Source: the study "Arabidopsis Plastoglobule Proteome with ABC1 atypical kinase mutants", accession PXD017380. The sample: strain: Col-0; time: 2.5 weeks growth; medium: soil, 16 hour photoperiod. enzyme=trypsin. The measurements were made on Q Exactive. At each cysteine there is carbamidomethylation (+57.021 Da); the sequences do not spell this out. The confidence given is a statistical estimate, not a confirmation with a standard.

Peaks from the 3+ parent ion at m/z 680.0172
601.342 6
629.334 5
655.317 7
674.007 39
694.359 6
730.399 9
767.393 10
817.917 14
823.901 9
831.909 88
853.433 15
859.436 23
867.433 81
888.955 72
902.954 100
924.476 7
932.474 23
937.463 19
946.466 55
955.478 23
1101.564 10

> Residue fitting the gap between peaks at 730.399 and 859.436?
The residue mass of glutamate (E) is 129.043, which matches the gap of 129.037.

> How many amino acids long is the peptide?
Peptide length = 17 residues.

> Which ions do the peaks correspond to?
601.34	b5
629.33	b10²⁺
674.01	parent-H2O³⁺
730.40	b6
767.39	b12²⁺
831.91	b13²⁺
859.44	b7
867.43	b14²⁺
902.95	b15²⁺
932.47	y16-H2O²⁺
937.46	y8
946.47	b16²⁺
955.48	b8-NH3
1101.56	b9

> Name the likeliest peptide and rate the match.
RLSMLEEIEREFEAASK
Estimated probability: 0.99

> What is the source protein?
TSK-associating protein 1 (TSA1, F4ICX9), residues 258 to 274; it is shared, with other genes numbering 3.

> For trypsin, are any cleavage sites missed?
Number missed: 2, directly after R1 and R10.

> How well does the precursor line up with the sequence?
That is an error of +4.7 ppm, since the calculated m/z is 680.0140.

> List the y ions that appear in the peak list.
y8.